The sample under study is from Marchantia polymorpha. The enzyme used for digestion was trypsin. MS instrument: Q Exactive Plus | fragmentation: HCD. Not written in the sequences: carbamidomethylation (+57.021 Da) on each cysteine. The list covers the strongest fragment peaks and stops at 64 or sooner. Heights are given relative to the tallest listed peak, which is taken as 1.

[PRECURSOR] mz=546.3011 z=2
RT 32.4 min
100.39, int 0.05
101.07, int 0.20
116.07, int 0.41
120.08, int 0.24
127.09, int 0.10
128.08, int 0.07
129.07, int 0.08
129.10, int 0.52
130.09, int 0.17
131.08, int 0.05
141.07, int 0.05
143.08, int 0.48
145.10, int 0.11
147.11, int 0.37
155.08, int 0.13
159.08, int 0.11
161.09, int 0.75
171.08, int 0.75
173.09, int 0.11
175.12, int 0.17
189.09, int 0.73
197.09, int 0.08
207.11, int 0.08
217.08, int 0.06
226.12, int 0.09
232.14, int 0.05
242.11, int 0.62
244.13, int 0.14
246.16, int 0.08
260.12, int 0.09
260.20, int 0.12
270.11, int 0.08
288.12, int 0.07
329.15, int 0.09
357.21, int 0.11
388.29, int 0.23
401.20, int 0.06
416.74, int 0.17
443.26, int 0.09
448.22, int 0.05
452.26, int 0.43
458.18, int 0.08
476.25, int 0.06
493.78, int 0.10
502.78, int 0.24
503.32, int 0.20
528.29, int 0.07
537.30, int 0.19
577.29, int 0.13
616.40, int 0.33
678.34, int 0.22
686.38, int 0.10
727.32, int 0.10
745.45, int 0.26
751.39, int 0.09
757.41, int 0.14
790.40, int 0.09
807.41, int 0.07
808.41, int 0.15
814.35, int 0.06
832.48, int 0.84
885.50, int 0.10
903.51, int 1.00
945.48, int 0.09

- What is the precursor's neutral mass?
  M = (m/z − 1.00728) × 2 = 1090.588 Da.

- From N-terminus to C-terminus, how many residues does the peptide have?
  Number of residues: 10.

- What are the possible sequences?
  STASEIDKLK, probability 0.99

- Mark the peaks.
  147.11 (y1 +K) | 260.20 (y2 +L) | 388.29 (y3 +K) | 616.40 (y5 +ID) | 745.45 (y6 +E) | 832.48 (y7 +S) | 416.74 (y7++) | 903.51 (y8 +A) | 452.26 (y8++) | 502.78 (y9++ +T) | 189.09 (b2 +ST) | 260.12 (b3 +A) | 129.10 (y1-H2O) | 130.09 (y1-NH3) | 885.50 (y8-H2O) | 443.26 (y8-H2O++) | 493.78 (y9-H2O++) | 171.08 (b2-H2O) | 242.11 (b3-H2O) | 329.15 (b4-H2O) | 458.18 (b5-H2O) | 161.09 (a2) | 537.30 (prec-H2O++) | 131.08 (AS-CO internal) | 141.07 (AS-H2O internal) | 145.10 (TA-CO internal) | 155.08 (TA-H2O internal) | 159.08 (AS internal) | 173.09 (TA internal) | 217.08 (SE internal) | 244.13 (DK internal) | 270.11 (ASE-H2O internal) | 288.12 (ASE internal) | 357.21 (IDK internal) | 401.20 (ASEI internal)